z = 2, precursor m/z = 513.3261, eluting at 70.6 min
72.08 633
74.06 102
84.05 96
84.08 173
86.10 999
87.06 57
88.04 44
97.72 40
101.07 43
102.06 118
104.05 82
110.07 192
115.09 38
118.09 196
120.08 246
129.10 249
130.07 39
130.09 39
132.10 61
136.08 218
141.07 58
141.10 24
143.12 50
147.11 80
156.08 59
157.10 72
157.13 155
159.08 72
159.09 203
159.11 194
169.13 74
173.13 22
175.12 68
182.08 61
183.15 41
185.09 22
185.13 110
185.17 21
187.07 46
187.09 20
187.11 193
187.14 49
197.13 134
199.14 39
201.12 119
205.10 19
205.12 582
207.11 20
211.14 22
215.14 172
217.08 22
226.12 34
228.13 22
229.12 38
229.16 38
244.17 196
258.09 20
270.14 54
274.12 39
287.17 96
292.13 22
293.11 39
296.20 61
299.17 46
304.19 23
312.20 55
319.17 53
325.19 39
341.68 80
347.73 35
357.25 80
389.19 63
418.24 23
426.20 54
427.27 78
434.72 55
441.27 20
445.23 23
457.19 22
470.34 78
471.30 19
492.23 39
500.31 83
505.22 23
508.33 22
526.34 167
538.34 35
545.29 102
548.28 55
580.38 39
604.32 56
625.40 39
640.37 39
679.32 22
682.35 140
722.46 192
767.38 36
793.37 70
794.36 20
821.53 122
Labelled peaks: 118.09 y1+ +V; 205.12 y2+ +S; 304.19 y3+ +V; 500.31 y5+ +PV; 185.13 b2+ +LA; 299.17 b3+ +N; 427.27 b4+ +K; 526.34 b5+ +V; 312.20 b6++ +P; 722.46 b7+ +V; 821.53 b8+ +V; 187.11 y2-H2O+; 508.33 b5-H2O+; 157.13 a2+; 296.20 int. VPV; 72.08 immonium V; 84.08 immonium K-NH3; 86.10 immonium L/I; 87.06 immonium N
ID: LANKVPVVSV, probability 0.99
PTMs: none; Mass error: +9.3 ppm; Share of listed intensity explained: 42%; Cleavages seen: 8 of 9; Cleavage: one end was not made by the enzyme; Order not fixed by the main ion series: L1-A2

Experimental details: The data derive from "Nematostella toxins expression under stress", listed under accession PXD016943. Sampled organism(s): Nematostella vectensis. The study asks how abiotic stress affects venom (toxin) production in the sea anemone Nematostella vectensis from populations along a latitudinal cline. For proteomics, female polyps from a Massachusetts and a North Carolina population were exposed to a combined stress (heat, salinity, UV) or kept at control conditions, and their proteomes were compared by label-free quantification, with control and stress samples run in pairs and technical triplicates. Three female polyps per tube frozen in liquid nitrogen, lysed in 8 M urea/400 mM ammonium bicarbonate, centrifuged, BCA assay; 10 µg protein analysed by LC-MS/MS on Q Exactive Plus, label-free quantification, technical triplicates. Sample conditions: material: whole polyps (3 females pooled); strain: North Carolina population; treatment: control (20 °C, normal conditions). Digestion: trypsin. The fragments were produced by HCD.